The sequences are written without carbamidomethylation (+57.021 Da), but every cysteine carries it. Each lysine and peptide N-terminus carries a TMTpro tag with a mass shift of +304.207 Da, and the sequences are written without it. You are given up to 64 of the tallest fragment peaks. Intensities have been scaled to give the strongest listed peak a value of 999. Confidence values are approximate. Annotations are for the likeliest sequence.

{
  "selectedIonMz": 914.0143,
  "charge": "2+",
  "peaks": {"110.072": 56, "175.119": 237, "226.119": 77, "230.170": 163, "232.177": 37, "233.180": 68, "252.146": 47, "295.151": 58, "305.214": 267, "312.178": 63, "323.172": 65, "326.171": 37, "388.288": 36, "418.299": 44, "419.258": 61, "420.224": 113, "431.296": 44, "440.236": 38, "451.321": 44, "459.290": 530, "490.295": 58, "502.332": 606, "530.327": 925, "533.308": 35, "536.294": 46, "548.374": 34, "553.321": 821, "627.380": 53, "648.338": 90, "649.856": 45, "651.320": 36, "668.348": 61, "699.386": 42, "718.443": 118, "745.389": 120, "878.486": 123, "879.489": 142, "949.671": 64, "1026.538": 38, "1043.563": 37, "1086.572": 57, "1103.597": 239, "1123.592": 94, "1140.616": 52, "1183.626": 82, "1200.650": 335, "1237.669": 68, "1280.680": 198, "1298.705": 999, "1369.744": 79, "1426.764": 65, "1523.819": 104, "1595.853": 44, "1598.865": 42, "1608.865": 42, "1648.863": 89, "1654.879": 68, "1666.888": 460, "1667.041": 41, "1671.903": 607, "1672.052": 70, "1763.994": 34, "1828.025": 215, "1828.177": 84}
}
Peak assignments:
110.072  immonium H
175.119  y1
226.119  int PQ
295.151  y2-NH3
305.214  tag ion
312.178  y2
323.172  int PPQ
326.171  int PLD
420.224  int PPPQ
431.296  a2
440.236  y3
459.290  b2
502.332  a3
530.327  b3
533.308  int PPQPL
536.294  y4-NH3
553.321  y4
627.380  b4
648.338  int PPQPLD
651.320  y5-NH3
668.348  y5
878.486  y7
1086.572  y9-NH3
1103.597  y9
1183.626  y10-NH3
1200.650  y10
1280.680  y11-NH3
Assignment: PGAPPPQPLDLQHR (almost certain, 99%)
Theoretical neutral mass: 1826.0124 Da | Precursor error: +0.9 ppm | Cleavages seen: 10 of 13 | Precursor neutral mass: 1826.014 Da

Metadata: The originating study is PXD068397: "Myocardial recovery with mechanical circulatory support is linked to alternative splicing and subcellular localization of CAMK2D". The sample is from Homo sapiens. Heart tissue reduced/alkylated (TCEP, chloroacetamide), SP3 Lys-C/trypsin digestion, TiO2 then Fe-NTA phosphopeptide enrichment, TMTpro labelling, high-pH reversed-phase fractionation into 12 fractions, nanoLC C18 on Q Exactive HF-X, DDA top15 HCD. The protease used was trypsin. Data acquired on Q Exactive HF-X. Fragment m/z values are singly charged equivalents where a charge could be assigned, and as recorded otherwise.